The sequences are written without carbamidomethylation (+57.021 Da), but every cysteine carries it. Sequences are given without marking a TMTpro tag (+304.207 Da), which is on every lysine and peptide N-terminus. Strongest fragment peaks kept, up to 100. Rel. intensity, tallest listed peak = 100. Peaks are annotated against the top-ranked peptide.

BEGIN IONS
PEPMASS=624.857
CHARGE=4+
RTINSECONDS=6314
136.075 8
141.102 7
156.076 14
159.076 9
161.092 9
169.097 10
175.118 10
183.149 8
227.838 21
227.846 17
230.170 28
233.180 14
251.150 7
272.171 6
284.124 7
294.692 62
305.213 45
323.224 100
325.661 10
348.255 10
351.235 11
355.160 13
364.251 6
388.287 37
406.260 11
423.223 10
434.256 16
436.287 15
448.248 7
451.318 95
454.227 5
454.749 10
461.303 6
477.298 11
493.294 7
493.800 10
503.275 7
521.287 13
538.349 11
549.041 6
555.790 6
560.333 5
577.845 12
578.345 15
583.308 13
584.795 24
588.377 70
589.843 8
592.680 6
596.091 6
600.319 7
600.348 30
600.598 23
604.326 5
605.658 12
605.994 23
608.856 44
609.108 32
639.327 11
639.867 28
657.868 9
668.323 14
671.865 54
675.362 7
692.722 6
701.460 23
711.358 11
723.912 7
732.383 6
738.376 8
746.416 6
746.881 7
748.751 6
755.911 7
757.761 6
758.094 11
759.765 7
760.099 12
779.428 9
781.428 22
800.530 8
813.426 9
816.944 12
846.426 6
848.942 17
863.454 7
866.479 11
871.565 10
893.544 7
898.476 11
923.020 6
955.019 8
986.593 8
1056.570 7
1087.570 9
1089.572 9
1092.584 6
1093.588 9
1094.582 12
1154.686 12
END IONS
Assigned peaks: 451.318 = y1+; 588.377 = y2+; 294.692 = y2++; 701.460 = y3+; 351.235 = y3++; 800.530 = y4+; 871.565 = y5+; 436.287 = y5++; 986.593 = y6+; 493.800 = y6++; 1154.686 = y8+; 577.845 = y8++; 434.256 = b1+; 521.287 = b2+; 668.323 = b3+; 671.865 = b7++; 755.911 = b9++; 813.426 = b10++; 848.942 = b11++; 898.476 = b12++; 955.019 = b13++; 503.275 = b2-H2O+; 604.326 = b3-CH4SO+; 675.362 = b4-CH4SO+; 732.383 = b5-CH4SO+; 846.426 = b6-CH4SO+; 406.260 = a1+; 493.294 = a2+; 608.856 = precursor-CH4SO++++; 284.124 = PAN[Deamidated] internal; 355.160 = PAN[Deamidated]A internal; 454.227 = PAN[Deamidated]AV internal; 305.213 = whole tag; 578.345 = y8++ isotope; 609.108 = precursor-CH4SO++++ isotope
Call: ESM[Oxidation]AGNKPAN[Deamidated]AVLHK (prob. 0.99)
Mods: oxidation on M3 and deamidation on N10 | Explained intensity: 46% | Protein match: Chromodomain-helicase-DNA-binding protein 4 (CHD4, Q14839) | Organism: Homo sapiens | Order taken from the database: A4-K7, P8-A9

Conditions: Organism of origin: Homo sapiens. Experimental condition: method: TMTpro 18-plex, Orbitrap HCD MS2. The proteins had been digested by trypsin. The peptide ions were fragmented by HCD.